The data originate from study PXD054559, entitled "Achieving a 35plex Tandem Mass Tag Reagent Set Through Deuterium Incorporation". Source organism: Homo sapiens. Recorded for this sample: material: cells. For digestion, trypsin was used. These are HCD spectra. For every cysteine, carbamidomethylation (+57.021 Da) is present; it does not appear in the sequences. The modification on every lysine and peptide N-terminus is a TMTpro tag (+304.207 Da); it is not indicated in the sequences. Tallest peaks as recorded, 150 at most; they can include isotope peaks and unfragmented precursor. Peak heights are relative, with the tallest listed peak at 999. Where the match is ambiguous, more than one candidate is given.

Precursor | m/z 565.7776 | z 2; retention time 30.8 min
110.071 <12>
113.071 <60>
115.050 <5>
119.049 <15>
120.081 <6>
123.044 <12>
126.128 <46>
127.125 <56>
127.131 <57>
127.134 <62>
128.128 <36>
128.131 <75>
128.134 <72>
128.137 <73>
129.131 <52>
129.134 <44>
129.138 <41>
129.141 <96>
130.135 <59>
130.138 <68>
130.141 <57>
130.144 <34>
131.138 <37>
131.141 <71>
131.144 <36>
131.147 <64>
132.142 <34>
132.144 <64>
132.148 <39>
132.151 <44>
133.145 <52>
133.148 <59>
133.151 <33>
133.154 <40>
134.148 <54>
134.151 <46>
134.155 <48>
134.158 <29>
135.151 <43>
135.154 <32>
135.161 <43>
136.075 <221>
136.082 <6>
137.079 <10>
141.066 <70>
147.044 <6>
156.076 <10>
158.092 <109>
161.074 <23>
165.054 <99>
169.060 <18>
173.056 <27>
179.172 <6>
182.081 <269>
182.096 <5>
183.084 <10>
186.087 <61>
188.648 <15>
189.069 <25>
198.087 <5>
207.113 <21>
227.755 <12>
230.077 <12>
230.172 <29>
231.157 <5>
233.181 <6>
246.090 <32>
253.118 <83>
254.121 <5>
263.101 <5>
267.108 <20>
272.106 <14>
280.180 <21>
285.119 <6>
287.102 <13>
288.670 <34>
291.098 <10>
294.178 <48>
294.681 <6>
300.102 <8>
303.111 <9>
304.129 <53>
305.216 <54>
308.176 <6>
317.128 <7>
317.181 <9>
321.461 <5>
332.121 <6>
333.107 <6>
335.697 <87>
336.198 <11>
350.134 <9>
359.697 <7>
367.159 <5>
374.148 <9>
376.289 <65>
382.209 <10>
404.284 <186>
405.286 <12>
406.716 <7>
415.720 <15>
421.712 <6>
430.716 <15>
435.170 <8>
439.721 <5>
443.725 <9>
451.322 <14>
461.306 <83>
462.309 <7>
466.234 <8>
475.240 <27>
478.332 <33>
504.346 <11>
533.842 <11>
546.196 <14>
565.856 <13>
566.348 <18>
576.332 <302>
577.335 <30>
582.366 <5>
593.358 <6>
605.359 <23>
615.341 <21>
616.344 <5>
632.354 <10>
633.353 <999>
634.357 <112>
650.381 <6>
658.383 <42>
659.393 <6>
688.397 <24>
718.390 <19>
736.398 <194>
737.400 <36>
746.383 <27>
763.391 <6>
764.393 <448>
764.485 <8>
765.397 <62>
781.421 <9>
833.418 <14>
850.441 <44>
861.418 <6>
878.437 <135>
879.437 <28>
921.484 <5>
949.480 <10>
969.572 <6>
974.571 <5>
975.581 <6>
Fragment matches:
126.13,tag reporter
127.13,tag reporter
127.13,tag reporter
127.13,tag reporter
128.13,tag reporter
128.13,tag reporter
128.13,tag reporter
128.14,tag reporter
129.13,tag reporter
129.13,tag reporter
129.14,tag reporter
129.14,tag reporter
130.14,tag reporter
130.14,tag reporter
130.14,tag reporter
130.14,tag reporter
131.14,tag reporter
131.14,tag reporter
131.14,tag reporter
131.15,tag reporter
132.14,tag reporter
132.14,tag reporter
132.15,tag reporter
132.15,tag reporter
133.15,tag reporter
133.15,tag reporter
133.15,tag reporter
133.15,tag reporter
134.15,tag reporter
134.15,tag reporter
134.16,tag reporter
134.16,tag reporter
135.15,tag reporter
135.15,tag reporter
135.16,tag reporter
136.08,imm(Y)
137.08,imm(Y) 13C
158.09,int NA-CO
161.07,int GM-CO
173.06,int GD
182.08,y1+
183.08,y1+ 13C
186.09,int NA
189.07,int GM
230.08,int GDG
246.09,int MN
253.12,y2+
254.12,y2+ 13C
303.11,int GMN
305.22,whole tag
317.13,int MNA
350.13,y3-NH3+
367.16,y3+
374.15,int GMNA
376.29,a1+
404.28,b1+
405.29,b1+ 13C
461.31,b2+
462.31,b2+ 13C
576.33,b3+
577.34,b3+ 13C
605.36,a4+
615.34,b4-H2O+
616.34,b4-H2O+ 13C
633.35,b4+
634.36,b4+ 13C
736.40,a5+
737.40,a5+ 13C
746.38,b5-H2O+
764.39,b5+
765.40,b5+ 13C
850.44,a6+
861.42,b6-NH3+
878.44,b6+
879.44,b6+ 13C
921.48,a7+
949.48,b7+
Peptide: VGDGMNAY
Probability: 99%
Share of listed intensity explained: 82% | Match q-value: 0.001 | Order not fixed by the main ion series: none